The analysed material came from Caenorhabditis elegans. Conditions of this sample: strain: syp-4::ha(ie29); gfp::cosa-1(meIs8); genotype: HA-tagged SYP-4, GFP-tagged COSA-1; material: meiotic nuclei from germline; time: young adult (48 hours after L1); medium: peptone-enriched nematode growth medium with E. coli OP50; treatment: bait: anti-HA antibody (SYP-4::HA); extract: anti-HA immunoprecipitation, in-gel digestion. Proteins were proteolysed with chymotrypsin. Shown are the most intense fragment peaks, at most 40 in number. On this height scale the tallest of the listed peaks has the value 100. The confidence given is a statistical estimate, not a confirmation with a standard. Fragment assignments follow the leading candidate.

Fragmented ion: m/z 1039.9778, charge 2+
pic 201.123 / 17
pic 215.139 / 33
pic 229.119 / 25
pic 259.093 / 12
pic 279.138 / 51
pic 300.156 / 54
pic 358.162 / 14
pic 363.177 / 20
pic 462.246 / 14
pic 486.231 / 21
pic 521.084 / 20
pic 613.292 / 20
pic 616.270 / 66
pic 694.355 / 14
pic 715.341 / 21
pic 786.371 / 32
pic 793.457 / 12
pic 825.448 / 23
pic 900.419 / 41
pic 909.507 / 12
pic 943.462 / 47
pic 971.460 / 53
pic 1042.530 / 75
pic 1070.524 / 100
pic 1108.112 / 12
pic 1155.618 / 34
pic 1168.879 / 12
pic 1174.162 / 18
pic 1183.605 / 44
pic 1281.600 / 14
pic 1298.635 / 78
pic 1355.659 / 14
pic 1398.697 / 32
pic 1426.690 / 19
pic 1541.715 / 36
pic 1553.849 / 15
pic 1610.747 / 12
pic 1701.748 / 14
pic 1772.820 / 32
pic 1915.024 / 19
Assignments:
279.138 → y2
616.270 → b6
715.341 → b7
786.371 → b8
900.419 → b9
971.460 → b10
486.231 → b10++
1070.524 → b11
1183.605 → b12
1298.635 → b13
1355.659 → b14
1426.690 → b15
1541.715 → b16
1701.748 → b17
215.139 → y2-CH4SO
1281.600 → b13-NH3
943.462 → a10
1042.530 → a11
1155.618 → a12
1398.697 → a15
201.123 → int. LD-CO
229.119 → int. LD
Top candidate: RAEGSDVANAVLDGADC(+57.02)VM(+15.99)L
Posterior probability: 99%
PTMs: carbamidomethylation on C17 and oxidation on M19; Chemical formula: C83H139N25O33S2; Source protein: Pyruvate kinase (pyk-1, B7WNA0); Location: 724-743; Taxon: Caenorhabditis elegans; Cleavage: one end was not made by the enzyme